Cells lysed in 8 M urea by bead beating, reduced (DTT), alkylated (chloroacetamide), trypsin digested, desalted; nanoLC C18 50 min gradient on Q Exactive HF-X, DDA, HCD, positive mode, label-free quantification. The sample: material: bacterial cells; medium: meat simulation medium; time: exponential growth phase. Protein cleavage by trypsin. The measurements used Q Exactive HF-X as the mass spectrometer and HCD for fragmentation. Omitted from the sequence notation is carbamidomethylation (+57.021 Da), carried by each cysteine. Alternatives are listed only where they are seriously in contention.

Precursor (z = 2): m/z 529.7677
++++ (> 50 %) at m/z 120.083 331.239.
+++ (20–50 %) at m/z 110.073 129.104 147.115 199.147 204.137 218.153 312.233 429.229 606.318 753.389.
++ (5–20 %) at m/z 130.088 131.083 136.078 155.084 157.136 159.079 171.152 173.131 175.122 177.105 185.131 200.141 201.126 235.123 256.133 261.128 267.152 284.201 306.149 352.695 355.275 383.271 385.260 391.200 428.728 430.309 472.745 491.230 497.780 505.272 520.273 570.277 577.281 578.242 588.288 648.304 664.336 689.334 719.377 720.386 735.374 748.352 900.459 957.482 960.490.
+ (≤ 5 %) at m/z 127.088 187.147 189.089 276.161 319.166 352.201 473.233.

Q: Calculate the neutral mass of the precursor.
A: Using (m/z − 1.00728) × 2, the mass is 1057.521 Da.

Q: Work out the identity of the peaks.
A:
m/z 147.115: y1 +K
m/z 276.161: y2 +E
m/z 505.272: y4 +TQ
m/z 606.318: y5 +T
m/z 753.389: y6 +F
m/z 900.459: y7 +F
m/z 957.482: y8 +G
m/z 159.079: b2 +TG
m/z 306.149: b3 +F
m/z 129.104: y1-H2O
m/z 130.088: y1-NH3
m/z 735.374: y6-H2O
m/z 131.083: a2
m/z 120.083: imm(F)

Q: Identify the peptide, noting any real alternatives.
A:
- TGFFTTQEK (99%)

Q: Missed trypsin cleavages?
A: No, none.